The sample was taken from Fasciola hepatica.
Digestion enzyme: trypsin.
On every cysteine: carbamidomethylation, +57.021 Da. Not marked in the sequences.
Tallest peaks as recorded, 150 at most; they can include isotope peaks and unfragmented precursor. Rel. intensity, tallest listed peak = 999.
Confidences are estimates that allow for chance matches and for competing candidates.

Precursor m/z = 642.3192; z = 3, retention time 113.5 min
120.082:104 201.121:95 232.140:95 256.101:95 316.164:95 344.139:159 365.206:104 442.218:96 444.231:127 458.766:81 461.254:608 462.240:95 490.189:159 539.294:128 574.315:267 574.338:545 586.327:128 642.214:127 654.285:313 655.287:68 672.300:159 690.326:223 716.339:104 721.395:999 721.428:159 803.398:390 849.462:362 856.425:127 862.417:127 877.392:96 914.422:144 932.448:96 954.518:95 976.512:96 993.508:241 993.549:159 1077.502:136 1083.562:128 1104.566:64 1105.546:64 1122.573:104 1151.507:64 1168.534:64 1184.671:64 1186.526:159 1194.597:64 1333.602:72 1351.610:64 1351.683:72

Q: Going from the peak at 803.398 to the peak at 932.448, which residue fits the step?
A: Gap: 129.050 | Match: glutamate (E) | Residue mass: 129.043

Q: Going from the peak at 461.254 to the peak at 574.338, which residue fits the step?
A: Spacing 113.084 -> leucine or isoleucine (L/I), residue mass 113.084.

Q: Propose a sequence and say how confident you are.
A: ETMQSLLEGSQFIQTGR [99%]

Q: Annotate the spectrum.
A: 721.395 [y6] | 461.254 [y4] | 574.338 [y5] | 803.398 [b7] | 849.462 [y7] | 993.508 [y9] | 690.326 [b6] | 490.189 [b4] | 672.300 [b6-H2O] | 1186.526 [b11-H2O] | 914.422 [b8-H2O] | 120.082 [imm. F] | 1122.573 [y10] | 932.448 [b8] | 232.140 [y2] | 316.164 [y3-NH3] | 1333.602 [b12-H2O] | 1104.566 [y10-H2O] | 1105.546 [y10-NH3] | 1351.610 [b12]

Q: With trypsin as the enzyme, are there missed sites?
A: The peptide contains none.

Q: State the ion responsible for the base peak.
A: The ion observed at m/z 721.395 is y6. It represents the last 6 residues (FIQTGR), charge 1+.

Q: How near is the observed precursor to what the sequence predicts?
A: The calculated m/z is 642.3193, so the error is -0.1 ppm.